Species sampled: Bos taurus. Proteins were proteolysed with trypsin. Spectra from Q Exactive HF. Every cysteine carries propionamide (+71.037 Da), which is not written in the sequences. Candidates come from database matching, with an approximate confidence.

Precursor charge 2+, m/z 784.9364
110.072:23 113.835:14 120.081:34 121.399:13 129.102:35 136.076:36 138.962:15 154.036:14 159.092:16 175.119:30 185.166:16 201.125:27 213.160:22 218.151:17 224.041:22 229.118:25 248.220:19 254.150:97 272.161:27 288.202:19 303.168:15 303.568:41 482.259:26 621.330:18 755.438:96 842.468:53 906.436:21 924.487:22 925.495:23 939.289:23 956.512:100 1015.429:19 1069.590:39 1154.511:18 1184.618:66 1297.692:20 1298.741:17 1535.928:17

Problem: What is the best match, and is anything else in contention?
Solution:
- ATVLDLNSPGALELR (99%)

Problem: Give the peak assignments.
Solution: y9 956.512, b3-H2O 254.150, y7 755.438, y11 1184.618, y8 842.468, y10 1069.590, y1 175.119, b3 272.161, internal TV 201.125, b5-H2O 482.259, internal LD 229.118, internal VL 213.160, y12 1297.692, y2 288.202, internal VL-CO 185.166

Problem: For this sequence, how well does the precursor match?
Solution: Calc. m/z 784.9358, error +0.8 ppm.